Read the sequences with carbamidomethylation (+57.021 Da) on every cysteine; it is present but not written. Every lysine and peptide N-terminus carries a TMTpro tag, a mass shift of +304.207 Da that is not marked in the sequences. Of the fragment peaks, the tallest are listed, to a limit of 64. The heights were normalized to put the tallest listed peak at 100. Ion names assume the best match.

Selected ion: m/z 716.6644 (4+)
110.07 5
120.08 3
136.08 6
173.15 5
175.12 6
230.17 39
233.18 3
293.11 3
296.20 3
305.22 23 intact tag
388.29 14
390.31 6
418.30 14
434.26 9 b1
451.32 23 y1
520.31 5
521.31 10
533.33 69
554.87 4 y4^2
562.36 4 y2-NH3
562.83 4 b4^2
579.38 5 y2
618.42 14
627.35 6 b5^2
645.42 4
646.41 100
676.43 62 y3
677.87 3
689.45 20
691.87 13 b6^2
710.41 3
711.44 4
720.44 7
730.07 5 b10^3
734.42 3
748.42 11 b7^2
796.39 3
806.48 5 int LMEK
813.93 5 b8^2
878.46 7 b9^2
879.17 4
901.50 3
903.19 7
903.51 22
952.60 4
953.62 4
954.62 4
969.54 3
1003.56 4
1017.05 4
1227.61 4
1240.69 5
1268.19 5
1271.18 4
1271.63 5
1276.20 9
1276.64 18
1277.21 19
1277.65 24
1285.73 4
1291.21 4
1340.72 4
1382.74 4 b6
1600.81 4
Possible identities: {"EKEEEELMEKPQK": "secure"}
Modifications: only the fixed ones
Calculated mass: 2862.6155 Da
Precursor error: +4.5 ppm
Explained intensity: 27%
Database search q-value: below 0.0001
Protein: Protein Red (Ik, Q9Z1M8)
Location: 182-194
Precursor neutral mass: 2862.628 Da

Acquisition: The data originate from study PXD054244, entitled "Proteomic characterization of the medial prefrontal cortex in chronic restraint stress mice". The analysed material came from Mus musculus. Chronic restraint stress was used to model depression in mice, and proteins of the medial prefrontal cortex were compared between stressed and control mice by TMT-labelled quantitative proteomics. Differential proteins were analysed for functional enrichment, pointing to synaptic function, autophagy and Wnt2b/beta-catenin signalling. Experimental condition: material: medial prefrontal cortex. Proteins were digested with trypsin. The instrument in this experiment was Orbitrap Fusion Lumos.